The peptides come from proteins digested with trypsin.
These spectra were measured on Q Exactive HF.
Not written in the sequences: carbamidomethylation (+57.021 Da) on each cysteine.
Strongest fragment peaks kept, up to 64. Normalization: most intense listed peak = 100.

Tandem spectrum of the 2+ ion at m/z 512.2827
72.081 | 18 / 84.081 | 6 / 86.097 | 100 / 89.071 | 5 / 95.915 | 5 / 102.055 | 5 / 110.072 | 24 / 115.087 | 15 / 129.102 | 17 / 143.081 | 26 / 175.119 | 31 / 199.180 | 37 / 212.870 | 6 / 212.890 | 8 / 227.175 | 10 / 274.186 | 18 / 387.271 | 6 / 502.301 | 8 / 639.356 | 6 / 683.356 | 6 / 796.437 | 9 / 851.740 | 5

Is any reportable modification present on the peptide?
No.

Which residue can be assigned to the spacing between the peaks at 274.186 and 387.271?
Measured gap 113.085 versus residue mass 113.084: a match to leucine or isoleucine (L/I).

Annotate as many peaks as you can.
86.10 = Imm-L/I; 175.12 = y1; 143.08 = b2; 110.07 = Imm-H; 72.08 = Imm-V; 274.19 = y2; 115.09 = a2; 502.30 = y4; 387.27 = y3; 639.36 = y5; 102.06 = Imm-E

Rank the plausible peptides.
AAELHDLVR
Match confidence: very strong

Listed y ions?
y1, y2, y3, y4 and y5.

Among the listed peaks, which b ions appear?
b2.